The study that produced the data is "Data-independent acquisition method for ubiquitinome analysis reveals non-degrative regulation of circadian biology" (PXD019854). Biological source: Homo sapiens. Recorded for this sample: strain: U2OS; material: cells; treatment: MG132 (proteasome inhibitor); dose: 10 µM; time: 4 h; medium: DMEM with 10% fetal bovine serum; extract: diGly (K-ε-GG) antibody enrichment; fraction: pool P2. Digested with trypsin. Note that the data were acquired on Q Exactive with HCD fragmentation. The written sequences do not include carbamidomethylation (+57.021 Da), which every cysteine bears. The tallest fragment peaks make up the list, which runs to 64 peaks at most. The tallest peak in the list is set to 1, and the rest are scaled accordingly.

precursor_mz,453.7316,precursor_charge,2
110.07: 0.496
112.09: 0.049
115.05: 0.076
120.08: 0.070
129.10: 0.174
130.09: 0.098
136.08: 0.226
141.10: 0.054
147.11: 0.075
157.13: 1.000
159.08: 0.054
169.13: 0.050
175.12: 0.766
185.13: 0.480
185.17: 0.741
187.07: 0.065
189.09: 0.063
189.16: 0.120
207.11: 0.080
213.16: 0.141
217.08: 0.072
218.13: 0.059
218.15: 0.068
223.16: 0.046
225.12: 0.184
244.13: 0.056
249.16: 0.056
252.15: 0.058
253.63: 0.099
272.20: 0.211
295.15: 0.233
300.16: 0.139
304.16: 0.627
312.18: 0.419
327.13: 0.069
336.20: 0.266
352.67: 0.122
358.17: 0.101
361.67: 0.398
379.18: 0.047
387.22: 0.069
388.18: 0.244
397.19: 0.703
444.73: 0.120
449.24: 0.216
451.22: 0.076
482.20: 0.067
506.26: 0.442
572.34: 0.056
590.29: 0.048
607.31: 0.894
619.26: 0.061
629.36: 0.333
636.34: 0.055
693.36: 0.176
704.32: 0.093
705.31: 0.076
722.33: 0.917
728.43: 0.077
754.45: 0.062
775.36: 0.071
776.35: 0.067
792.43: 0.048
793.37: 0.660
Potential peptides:
1. IADTGHHR | near certain, 99%
Molecular formula: C37H59N15O12
Error: +2.1 ppm
Matched intensity: 69%
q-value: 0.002
From protein: NHL repeat-containing protein 2 (NHLRC2, Q8NBF2)
Location: 240-247
Protein's organism: Homo sapiens
Termini: one end was not made by the enzyme
Stretches of unproven order: none
Peak labels: [(110.07, "Imm-H"), (112.09, "Imm-R-17"), (157.13, "a2"), (159.08, "internal-TG"), (175.12, "y1"), (185.13, "b2"), (187.07, "internal-AD"), (189.09, "internal-DT-28"), (217.08, "internal-DT"), (253.63, "y4^2+"), (295.15, "y2-17"), (300.16, "b3"), (304.16, "y5^2+"), (312.18, "y2"), (352.67, "y6-18^2+"), (361.67, "y6^2+"), (388.18, "y7-18^2+"), (397.19, "y7^2+"), (444.73, "parent-18^2+"), (449.24, "y3"), (506.26, "y4"), (590.29, "y5-17"), (607.31, "y5"), (704.32, "y6-18"), (705.31, "y6-17"), (722.33, "y6"), (775.36, "y7-18"), (793.37, "y7")]